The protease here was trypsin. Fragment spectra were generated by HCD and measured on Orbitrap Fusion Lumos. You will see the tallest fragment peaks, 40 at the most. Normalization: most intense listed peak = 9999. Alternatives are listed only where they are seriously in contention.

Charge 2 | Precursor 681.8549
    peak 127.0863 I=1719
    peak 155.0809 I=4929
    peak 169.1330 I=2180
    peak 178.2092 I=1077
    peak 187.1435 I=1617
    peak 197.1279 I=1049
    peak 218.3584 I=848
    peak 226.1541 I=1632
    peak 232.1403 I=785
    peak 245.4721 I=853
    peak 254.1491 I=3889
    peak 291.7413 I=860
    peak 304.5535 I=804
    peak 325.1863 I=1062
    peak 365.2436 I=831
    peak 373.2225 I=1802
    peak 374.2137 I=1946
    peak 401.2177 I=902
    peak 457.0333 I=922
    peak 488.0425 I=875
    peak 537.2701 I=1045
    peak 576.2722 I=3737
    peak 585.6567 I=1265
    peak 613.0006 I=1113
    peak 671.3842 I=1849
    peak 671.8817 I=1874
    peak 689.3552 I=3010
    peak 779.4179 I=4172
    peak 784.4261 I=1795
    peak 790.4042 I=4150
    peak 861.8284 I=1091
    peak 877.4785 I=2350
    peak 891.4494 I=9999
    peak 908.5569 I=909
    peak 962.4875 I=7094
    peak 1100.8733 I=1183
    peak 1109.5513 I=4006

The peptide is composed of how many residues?
Peptide length = 14 residues.

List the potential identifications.
GPVFATTISDAAGR
Posterior probability: 99%

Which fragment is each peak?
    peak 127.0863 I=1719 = a2
    peak 155.0809 I=4929 = b2
    peak 169.1330 I=2180 = internal-PV-CO
    peak 178.2092 I=1077 = n/a
    peak 187.1435 I=1617 = n/a
    peak 197.1279 I=1049 = internal-PV
    peak 218.3584 I=848 = n/a
    peak 226.1541 I=1632 = a3
    peak 232.1403 I=785 = y2
    peak 245.4721 I=853 = n/a
    peak 254.1491 I=3889 = b3
    peak 291.7413 I=860 = n/a
    peak 304.5535 I=804 = n/a
    peak 325.1863 I=1062 = n/a
    peak 365.2436 I=831 = n/a
    peak 373.2225 I=1802 = a4
    peak 374.2137 I=1946 = y4
    peak 401.2177 I=902 = b4
    peak 457.0333 I=922 = n/a
    peak 488.0425 I=875 = n/a
    peak 537.2701 I=1045 = n/a
    peak 576.2722 I=3737 = y6
    peak 585.6567 I=1265 = n/a
    peak 613.0006 I=1113 = n/a
    peak 671.3842 I=1849 = n/a
    peak 671.8817 I=1874 = n/a
    peak 689.3552 I=3010 = y7
    peak 779.4179 I=4172 = n/a
    peak 784.4261 I=1795 = n/a
    peak 790.4042 I=4150 = y8
    peak 861.8284 I=1091 = n/a
    peak 877.4785 I=2350 = n/a
    peak 891.4494 I=9999 = y9
    peak 908.5569 I=909 = n/a
    peak 962.4875 I=7094 = y10
    peak 1100.8733 I=1183 = n/a
    peak 1109.5513 I=4006 = y11

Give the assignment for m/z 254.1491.
m/z 254.1491 is labelled b3, which refers to the first 3 residues (GPV), charge 1+.

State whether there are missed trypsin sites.
None present.